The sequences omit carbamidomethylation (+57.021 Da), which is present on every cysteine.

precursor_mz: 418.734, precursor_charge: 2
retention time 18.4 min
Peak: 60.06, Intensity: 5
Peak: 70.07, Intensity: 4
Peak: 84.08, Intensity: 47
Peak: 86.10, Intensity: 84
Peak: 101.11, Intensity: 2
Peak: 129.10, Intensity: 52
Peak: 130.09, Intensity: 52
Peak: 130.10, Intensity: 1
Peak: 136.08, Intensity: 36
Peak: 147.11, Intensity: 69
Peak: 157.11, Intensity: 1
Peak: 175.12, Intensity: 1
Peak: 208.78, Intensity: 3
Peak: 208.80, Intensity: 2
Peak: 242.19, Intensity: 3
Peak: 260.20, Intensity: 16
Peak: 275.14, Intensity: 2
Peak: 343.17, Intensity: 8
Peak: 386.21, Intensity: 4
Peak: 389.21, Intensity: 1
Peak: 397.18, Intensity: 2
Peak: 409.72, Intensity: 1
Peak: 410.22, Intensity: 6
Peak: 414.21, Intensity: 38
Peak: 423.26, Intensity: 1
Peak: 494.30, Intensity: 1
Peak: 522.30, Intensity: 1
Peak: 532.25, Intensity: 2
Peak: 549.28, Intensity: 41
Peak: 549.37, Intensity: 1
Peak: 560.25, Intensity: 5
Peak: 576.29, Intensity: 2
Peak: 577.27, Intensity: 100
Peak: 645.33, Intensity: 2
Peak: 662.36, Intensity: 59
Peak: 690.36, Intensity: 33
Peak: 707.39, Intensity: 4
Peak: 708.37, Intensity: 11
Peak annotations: 147.11 (y1); 260.20 (y2); 423.26 (y3); 494.30 (y4); 343.17 (b3); 414.21 (b4); 577.27 (b5); 690.36 (b6); 129.10 (y1-H2O); 130.09 (y1-NH3); 242.19 (y2-H2O); 397.18 (b4-NH3); 560.25 (b5-NH3); 386.21 (a4); 549.28 (a5); 662.36 (a6); 410.22 (parent-NH3++); 84.08 (K-NH3 immonium); 86.10 (L/I immonium); 101.11 (K immonium); 136.08 (Y immonium)
Best candidate: RGEAYLK, probability 98%
Modified residues: none; Elemental formula: C37H61N11O11; Backbone bonds with an ion: 4 of 6; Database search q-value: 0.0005; Residues whose order the peaks leave open: R1-E3

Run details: Derived from Burkholderia sp. H5.7(2011). Sample conditions: strain: SRS-46; genome: SAMN08567954; material: cells; treatment: untreated (no uranium); dose: 0 µM uranium; time: 1 day; medium: 4 M medium with 0.04% yeast extract. The sample was digested using trypsin. Instrument for these spectra: Q Exactive.